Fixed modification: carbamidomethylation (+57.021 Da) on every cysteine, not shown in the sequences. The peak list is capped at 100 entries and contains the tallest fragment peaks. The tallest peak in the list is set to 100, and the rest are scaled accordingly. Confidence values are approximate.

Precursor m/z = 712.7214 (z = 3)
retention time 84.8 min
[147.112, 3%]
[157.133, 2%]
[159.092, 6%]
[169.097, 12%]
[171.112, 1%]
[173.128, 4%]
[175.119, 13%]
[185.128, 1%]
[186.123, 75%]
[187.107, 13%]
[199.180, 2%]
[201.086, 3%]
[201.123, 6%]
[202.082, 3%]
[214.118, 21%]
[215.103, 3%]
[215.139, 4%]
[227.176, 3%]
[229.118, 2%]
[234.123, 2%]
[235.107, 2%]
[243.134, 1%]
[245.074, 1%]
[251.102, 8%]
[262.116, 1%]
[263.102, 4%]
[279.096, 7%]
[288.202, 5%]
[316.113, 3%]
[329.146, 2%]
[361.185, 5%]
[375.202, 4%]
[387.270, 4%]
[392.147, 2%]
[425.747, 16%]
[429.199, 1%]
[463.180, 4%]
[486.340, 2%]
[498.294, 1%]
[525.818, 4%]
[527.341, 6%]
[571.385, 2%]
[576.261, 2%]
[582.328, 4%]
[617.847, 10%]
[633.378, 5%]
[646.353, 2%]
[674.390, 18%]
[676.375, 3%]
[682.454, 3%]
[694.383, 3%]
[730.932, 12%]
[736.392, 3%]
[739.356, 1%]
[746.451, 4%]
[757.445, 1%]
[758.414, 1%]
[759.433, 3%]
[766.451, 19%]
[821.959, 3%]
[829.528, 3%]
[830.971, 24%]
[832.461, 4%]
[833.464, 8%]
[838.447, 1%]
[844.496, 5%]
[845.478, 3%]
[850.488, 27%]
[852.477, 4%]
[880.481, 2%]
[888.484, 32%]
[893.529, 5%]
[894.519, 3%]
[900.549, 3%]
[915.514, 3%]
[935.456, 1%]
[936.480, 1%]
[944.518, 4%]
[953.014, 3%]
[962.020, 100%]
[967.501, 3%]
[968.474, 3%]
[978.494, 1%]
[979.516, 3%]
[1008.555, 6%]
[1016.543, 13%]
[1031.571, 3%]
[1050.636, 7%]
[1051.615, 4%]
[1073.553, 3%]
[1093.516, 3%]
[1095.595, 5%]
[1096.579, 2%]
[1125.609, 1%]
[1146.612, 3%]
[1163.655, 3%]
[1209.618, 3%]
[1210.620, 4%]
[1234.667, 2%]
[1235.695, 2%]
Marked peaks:
internal AI-CO	157.133
y1	175.119
internal AI	185.128
a2	186.123
internal IL-CO	199.180
internal EA	201.086
b2	214.118
internal LE-CO	215.139
internal IL	227.176
internal FD-CO	235.107
internal LE	243.134
internal DE	245.074
internal FD	263.102
internal DEA	316.113
b3	361.185
internal FDE	392.147
y7(2+)	425.747
internal DEAI	429.199
internal FDEA	463.180
y4	527.341
y10(2+)	582.328
y11(2+)	617.847
y12(2+)	674.390
internal PPEPVR	676.375
y13(2+)	730.932
y14-H2O(2+)	757.445
y14(2+)	766.451
y15-H2O(2+)	821.959
y15(2+)	830.971
y7-NH3	833.464
y7	850.488
y16(2+)	888.484
y17-H2O(2+)	953.014
y17(2+)	962.020
y10	1163.655
Peptide call: NVFDEAILAALEPPEPVRR (almost certain, 99%)
PTMs: none
Chemical formula: C96H154N26O29
Error: +2.3 ppm
Share of listed intensity explained: 65%
Protein: Cdc42 homolog (100115209, A0A7M7LLA6)
Species: Nasonia vitripennis
Observed mass: 2135.142 Da
Order taken from the database: N1-V2, A10-E12, P13-E15, P16-R18

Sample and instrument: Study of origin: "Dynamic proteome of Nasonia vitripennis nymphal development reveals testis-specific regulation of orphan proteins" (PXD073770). The sample material stems from Nasonia vitripennis. The digesting enzyme was trypsin. These spectra were measured on Q Exactive HF.